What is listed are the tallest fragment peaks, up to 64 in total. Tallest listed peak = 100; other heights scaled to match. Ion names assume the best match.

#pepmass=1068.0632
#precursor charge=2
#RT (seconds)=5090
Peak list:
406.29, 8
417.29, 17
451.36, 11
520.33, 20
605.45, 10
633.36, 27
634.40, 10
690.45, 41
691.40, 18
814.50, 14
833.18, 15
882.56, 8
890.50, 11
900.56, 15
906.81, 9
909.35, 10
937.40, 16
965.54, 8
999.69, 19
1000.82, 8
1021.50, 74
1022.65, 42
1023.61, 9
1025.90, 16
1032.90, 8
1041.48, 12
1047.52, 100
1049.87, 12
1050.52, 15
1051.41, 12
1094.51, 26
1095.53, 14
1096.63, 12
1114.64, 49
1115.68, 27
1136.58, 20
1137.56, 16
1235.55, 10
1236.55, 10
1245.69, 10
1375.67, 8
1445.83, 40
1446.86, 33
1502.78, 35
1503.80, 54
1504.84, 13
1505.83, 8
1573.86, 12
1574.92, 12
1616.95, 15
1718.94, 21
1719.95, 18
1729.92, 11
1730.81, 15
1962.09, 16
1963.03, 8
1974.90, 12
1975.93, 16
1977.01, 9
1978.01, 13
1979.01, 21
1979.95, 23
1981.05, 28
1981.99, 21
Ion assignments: b1 at 406.29; y3 at 417.29; b2 at 520.33; a3 at 605.45; b3 at 633.36; b3 M+1 at 634.40; b4 at 690.45; b4 M+1 at 691.40; b6-H2O at 882.56; y7 at 890.50; b6 at 900.56; b7 at 999.69; b7 M+1 at 1000.82; y8 at 1021.50; y8 M+1 at 1022.65; b8 at 1114.64; b8 M+1 at 1115.68; y9 at 1136.58; y9 M+1 at 1137.56; y10 at 1235.55; b9 at 1245.69; y12 at 1445.83; y12 M+1 at 1446.86; y13 at 1502.78; b11 at 1504.84; b11 M+1 at 1505.83; b13 at 1718.94; b13 M+1 at 1719.95; y15 at 1729.92
Likeliest peptide: (tmtpro)-TNLGPIVDMC(cam)VVDLER [99%]
Modifications: a TMTpro tag on the N-terminus and carbamidomethylation on C10 | Chemical formula: C85[13C]7H156N22[15N]2O29S2 | Mass error: +1.5 ppm | Cleavages seen: 10 of 15 | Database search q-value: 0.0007 | Protein match: DNA damage-binding protein 1 (DDB1, Q16531) | Position in protein: 354-369 | Taxon: Homo sapiens | Precursor neutral mass: 2134.112 Da

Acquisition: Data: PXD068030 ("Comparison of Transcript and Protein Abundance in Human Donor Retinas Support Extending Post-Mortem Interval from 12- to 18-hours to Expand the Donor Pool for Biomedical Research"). The sample was sourced from Homo sapiens. Experimental condition: material: retina (macular punch inferior to fovea); mixed in multiplex: post-mortem interval 12 h and 18 h, 7 donors; fraction: high pH fraction 24% acetonitrile. The peptides come from proteins digested with trypsin. Fragmentation: CID; instrument: Orbitrap Eclipse. Fragment masses are of low resolution, good to about 0.5 m/z.